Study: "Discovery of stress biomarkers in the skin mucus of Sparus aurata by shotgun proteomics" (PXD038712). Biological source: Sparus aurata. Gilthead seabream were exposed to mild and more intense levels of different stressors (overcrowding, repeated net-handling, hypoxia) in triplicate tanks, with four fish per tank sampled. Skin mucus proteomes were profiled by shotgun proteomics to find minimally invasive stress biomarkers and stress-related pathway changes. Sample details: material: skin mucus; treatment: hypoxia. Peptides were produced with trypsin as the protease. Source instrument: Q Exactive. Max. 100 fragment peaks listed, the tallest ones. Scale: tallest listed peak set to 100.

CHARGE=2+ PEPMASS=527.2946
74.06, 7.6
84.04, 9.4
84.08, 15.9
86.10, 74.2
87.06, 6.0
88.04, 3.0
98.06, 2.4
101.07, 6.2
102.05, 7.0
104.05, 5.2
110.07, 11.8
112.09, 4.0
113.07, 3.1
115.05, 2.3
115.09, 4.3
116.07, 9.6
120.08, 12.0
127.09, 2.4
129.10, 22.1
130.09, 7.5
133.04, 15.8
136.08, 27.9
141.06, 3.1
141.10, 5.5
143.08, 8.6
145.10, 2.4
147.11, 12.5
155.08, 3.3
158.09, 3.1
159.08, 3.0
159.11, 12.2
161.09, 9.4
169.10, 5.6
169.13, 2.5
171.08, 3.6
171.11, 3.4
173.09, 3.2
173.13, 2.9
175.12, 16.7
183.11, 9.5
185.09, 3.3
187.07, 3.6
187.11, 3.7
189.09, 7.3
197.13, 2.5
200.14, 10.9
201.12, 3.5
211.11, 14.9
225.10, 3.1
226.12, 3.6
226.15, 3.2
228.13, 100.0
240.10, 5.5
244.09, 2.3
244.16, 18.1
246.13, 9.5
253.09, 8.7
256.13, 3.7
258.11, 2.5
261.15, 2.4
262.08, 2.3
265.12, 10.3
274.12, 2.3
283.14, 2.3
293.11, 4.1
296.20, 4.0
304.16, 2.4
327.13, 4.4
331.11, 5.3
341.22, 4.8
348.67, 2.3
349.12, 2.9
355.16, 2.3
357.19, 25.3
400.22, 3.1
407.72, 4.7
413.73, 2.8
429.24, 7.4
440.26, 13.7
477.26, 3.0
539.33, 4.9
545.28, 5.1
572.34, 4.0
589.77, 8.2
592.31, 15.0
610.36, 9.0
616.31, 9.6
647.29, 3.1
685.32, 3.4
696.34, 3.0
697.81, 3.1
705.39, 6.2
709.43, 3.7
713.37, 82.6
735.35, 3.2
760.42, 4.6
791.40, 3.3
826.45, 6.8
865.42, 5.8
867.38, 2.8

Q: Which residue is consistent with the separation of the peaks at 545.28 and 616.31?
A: A gap of 71.03 fits alanine (A), residue mass 71.04.

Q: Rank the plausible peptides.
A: LNIPANQQR
Probability correct: 0.99

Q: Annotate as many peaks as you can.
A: 84.04 = Q-NH3 immonium, 86.10 = L/I immonium, 87.06 = N immonium, 101.07 = Q immonium, 112.09 = R-NH3 immonium, 141.10 = internal-PA-CO, 158.09 = y1-NH3+, 169.10 = internal-PA, 175.12 = y1+, 200.14 = a2+, 211.11 = b2-NH3+, 228.13 = b2+, 283.14 = internal-PAN, 341.22 = b3+, 348.67 = y6-NH3++, 357.19 = y6++, 413.73 = y7++, 545.28 = y4+, 616.31 = y5+, 696.34 = y6-NH3+, 713.37 = y6+, 826.45 = y7+